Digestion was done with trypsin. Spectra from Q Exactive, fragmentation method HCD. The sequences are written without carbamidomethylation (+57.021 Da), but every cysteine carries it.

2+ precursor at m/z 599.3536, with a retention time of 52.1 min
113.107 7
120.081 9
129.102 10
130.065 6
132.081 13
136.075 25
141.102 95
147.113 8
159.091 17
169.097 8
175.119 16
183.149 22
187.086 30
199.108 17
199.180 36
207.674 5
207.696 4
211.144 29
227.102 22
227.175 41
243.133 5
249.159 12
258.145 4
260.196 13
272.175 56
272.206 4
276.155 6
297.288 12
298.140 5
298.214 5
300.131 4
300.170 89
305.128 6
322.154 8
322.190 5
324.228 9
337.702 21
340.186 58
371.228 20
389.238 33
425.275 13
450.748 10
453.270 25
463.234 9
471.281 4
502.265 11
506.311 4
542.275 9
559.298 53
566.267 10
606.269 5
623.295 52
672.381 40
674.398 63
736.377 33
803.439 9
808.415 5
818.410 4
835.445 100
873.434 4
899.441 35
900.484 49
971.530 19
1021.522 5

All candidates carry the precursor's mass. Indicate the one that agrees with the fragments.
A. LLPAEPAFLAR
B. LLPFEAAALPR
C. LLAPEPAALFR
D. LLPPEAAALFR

C, peptide LLAPEPAALFR.

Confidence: very strong
Peak labels: y1 +R 175.12, y2 +F 322.19, y4 +AL 506.31, y6 +PA 674.40, y6++ 337.70, y7 +E 803.44, y8 +P 900.48, y8++ 450.75, y9 +A 971.53, b2 +LL 227.18, b3 +A 298.21, a2 199.18, APE internal 298.14, immonium F 120.08